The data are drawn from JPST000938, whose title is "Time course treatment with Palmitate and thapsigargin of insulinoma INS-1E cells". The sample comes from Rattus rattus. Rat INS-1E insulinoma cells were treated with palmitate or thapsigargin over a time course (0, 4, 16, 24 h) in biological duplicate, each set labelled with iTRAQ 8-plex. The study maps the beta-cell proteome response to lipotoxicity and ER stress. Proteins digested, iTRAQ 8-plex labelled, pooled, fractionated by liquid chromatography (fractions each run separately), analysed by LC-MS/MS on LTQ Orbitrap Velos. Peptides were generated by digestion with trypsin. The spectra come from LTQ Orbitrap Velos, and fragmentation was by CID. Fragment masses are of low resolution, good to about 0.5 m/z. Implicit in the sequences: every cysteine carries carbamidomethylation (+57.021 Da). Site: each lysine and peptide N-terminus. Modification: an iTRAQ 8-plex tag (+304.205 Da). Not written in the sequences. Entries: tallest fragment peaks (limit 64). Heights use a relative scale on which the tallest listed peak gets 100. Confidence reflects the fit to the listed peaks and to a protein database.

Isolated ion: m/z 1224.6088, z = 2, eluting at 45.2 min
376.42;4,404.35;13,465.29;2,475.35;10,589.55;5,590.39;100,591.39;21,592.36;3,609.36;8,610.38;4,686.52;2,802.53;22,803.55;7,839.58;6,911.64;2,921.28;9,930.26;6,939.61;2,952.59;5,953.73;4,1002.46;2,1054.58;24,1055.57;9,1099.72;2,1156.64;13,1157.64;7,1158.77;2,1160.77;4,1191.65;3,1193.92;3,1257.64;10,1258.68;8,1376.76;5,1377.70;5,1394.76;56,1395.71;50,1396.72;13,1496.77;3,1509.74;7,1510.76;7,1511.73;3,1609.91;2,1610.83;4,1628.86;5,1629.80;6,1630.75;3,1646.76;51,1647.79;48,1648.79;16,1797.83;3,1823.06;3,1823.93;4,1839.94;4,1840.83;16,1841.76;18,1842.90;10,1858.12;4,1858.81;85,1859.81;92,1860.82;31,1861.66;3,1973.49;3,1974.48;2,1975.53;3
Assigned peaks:
| m/z | ion |
|---|---|
| 376.42 | a1+ |
| 404.35 | b1+ |
| 475.35 | b2+ |
| 590.39 | b3+ |
| 609.36 | y5+ |
| 610.38 | y5+ isotope |
| 802.53 | b5+ |
| 803.55 | b5+ isotope |
| 839.58 | y7+ |
| 939.61 | b6+ |
| 952.59 | y8+ |
| 1054.58 | b7+ |
| 1055.57 | b7+ isotope |
| 1099.72 | y9+ |
| 1156.64 | y10+ |
| 1157.64 | y10+ isotope |
| 1191.65 | b8+ |
| 1257.64 | y11+ |
| 1258.68 | y11+ isotope |
| 1376.76 | y12-H2O+ |
| 1394.76 | y12+ |
| 1395.71 | y12+ isotope |
| 1496.77 | b11+ |
| 1509.74 | y13+ |
| 1510.76 | y13+ isotope |
| 1609.91 | b12+ |
| 1628.86 | y14-H2O+ |
| 1629.80 | y14-NH3+ |
| 1630.75 | y14-NH3+ isotope |
| 1646.76 | y14+ |
| 1647.79 | y14+ isotope |
| 1839.94 | b14+ |
| 1840.83 | y16-H2O+ |
| 1841.76 | y16-H2O+ isotope |
| 1858.81 | y16+ |
| 1859.81 | y16+ isotope |
Matches: {"VADPDHDHTGFLTEYVATR": "99%"}
Modifications: only the fixed ones
Theoretical neutral mass: 2447.2024 Da
Bond coverage: 12 of 18
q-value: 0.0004
Protein: Mitogen-activated protein kinase 1 (Mapk1, P63086)
Order not fixed by the main ion series: P4-D5, T13-E14, Y15-R19